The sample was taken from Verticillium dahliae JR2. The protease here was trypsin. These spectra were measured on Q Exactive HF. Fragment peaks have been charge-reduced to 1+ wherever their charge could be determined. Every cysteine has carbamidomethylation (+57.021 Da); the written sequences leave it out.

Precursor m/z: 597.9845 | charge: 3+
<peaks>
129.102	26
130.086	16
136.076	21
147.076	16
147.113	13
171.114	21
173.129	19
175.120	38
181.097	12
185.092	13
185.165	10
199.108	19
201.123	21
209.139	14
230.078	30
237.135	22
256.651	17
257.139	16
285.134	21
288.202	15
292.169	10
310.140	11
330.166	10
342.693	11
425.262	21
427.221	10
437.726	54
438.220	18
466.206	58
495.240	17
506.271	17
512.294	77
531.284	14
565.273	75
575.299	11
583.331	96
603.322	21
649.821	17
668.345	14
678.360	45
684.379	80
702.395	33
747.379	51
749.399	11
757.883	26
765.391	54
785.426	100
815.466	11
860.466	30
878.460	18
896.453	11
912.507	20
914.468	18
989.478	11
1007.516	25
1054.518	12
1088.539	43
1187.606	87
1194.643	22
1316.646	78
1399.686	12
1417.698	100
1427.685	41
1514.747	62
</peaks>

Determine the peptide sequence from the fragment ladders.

For precursor m/z 597.9845 and charge 3+: neutral mass 1790.932 Da.

From the C-terminus, the y series, with water plus one proton (19.018) as its origin:
y1 175.120: +156.102 = R
y2 288.202: +113.082 = L/I
y3 425.262: +137.060 = H
y4 512.294: +87.032 = S
y5 583.331: +71.037 = A
y6 684.379: +101.048 = T
y7 785.426: +101.047 = T
y8 914.468: +129.042 = E
MH+ minus the last y ion: 877.47 = residues left unassigned

b ladder, starting at 1.007 for a proton, read from the N-terminus:
b2 230.078: +229.071 = a gap that fits D + N (order open)
b4 466.206: +236.128 = a gap that fits H + V (order open)
b5 565.273: +99.067 = V
b6 678.360: +113.087 = L/I
b7 765.391: +87.031 = S
b9 1007.516: +242.125 = a gap that fits E + L/I, or K + N (order open)

Between the cleavages of b 765.391 and y 914.468, by the precursor mass: 113.09 = L/I

What the steps support is [229.071 Da][236.128 Da]VLSLETTASHLR; they leave the rest open. Any L could be I.

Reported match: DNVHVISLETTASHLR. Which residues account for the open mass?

229.071 = DN (calculated 229.070)
236.128 = VH (calculated 236.127)
The whole peptide comes to 1790.928 Da, against 1790.932 measured.

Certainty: very strong, 99%
Explained peaks: 785.426 [y7], 583.331 [y5], 684.379 [y6], 512.294 [y4], 565.273 [b5], 466.206 [b4], 765.391 [b7], 747.379 [b7-H2O], 678.360 [b6], 175.120 [y1], 230.078 [b2], 860.466 [b8-H2O], 1007.516 [b9], 237.135 [int. VH], 425.262 [y3], 201.123 [int. IS], 173.129 [int. IS-CO], 914.468 [y8], 256.651 [y4++], 288.202 [y2], 209.139 [int. VH-CO], 342.693 [y6++], 896.453 [y8-H2O], 330.166 [int. SLE], 292.169 [y5++]